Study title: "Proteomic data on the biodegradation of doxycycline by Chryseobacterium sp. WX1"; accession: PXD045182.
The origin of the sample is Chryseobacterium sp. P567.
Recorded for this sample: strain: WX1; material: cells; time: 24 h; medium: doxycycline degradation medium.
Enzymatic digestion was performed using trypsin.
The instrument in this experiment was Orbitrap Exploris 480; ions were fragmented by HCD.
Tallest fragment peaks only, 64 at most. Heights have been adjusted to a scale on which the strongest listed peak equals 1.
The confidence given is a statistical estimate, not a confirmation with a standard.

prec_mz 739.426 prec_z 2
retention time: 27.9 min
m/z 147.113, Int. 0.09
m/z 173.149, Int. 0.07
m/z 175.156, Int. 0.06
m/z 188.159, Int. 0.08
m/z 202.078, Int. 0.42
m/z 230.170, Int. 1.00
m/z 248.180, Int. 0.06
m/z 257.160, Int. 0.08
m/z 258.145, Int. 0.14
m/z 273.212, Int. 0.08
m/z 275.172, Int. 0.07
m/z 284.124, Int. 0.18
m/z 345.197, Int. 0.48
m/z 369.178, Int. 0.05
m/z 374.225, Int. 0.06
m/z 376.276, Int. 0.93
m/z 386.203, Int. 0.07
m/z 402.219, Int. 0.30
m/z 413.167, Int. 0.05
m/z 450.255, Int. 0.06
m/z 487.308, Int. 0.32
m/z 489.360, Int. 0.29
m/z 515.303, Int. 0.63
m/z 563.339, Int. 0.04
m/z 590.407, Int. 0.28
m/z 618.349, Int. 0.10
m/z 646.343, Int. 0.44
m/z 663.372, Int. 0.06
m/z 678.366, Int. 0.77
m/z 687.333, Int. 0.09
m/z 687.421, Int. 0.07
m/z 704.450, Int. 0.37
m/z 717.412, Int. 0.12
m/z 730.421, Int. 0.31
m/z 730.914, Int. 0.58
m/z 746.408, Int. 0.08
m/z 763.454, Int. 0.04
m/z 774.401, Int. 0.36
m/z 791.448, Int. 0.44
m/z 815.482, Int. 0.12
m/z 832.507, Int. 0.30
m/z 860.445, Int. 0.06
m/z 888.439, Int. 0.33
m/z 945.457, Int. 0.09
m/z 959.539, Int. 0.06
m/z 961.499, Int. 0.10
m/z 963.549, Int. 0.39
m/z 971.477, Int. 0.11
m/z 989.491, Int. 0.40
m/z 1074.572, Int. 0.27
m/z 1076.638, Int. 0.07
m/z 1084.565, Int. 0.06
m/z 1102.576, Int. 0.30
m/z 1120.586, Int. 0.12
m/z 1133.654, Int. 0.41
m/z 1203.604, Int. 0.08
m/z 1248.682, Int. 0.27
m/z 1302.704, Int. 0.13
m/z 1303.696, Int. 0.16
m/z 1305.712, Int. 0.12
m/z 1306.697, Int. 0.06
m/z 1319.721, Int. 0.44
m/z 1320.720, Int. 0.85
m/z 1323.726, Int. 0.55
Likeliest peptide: [TMT6plex]-DGLMQNTIK[TMT6plex] (99%)
Formula: C58[13C]8H114N14[15N]2O19S
Matched intensity: 59%
Bonds covered: 8 of 8
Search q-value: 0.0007
Marked peaks:
230.170	tag ion
376.276	y1
515.303	b3
730.914	precursor-NH3^2
345.197	b1
646.343	b4
1133.654	y8
989.491	b7
963.549	y6
704.450	y4
774.401	b5
888.439	b6
487.308	a3
730.421	precursor-H2O^2
402.219	b2
832.507	y5
1102.576	b8
489.360	y2
590.407	y3
815.482	y5-NH3
971.477	b7-H2O
618.349	a4
961.499	a7
746.408	a5
1076.638	y7
687.421	y4-NH3
1084.565	b8-H2O
860.445	a6
374.225	a2